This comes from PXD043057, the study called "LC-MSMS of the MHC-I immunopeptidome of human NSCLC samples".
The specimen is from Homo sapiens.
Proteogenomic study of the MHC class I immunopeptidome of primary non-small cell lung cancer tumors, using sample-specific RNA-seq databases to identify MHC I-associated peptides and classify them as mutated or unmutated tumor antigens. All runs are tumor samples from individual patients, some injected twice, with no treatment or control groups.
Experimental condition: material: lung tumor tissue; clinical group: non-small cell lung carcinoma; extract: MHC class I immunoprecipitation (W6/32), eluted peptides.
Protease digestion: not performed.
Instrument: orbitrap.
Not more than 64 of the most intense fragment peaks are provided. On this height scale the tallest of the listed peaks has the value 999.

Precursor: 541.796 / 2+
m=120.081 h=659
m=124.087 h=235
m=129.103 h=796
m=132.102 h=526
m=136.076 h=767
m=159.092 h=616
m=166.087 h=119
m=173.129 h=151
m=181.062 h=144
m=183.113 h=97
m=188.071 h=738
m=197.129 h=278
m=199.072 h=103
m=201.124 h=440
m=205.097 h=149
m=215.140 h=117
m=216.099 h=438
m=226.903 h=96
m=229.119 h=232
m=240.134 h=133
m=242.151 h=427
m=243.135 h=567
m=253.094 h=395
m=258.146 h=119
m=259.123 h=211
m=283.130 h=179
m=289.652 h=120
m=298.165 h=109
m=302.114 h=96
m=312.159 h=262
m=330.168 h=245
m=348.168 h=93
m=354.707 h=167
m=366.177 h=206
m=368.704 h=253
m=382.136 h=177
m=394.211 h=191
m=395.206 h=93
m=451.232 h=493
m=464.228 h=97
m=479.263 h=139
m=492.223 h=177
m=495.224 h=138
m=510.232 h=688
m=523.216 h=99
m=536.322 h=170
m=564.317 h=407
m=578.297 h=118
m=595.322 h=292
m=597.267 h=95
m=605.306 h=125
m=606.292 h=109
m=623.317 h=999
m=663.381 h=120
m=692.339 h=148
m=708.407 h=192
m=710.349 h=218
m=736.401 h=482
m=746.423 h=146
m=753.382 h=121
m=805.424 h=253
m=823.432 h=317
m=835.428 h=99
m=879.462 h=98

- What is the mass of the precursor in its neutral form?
  Subtract 1.00728 from the m/z and multiply the result by 2: 1081.577 Da.

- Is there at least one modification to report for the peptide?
  No, nothing to report.

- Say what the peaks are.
  y(1) = 132.102; b(2) = 258.146; b(3) = 395.206; b(4) = 510.232; b(5) = 623.317; b(5)(2+) = 312.159; b(6) = 736.401; b(6)(2+) = 368.704; b(7) = 823.432; y(2)-H2O = 242.151; y(2)-NH3 = 243.135; y(3)-NH3 = 330.168; b(2)-H2O = 240.134; b(4)-H2O = 492.223; b(5)-H2O = 605.306; b(5)-NH3 = 606.292; b(7)-H2O = 805.424; a(5) = 595.322; a(6) = 708.407; int. HDI = 366.177; int. EHD = 382.136; int. HDIL = 479.263; int. EHDI = 495.224

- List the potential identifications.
  KEHDILSQL, probability 0.99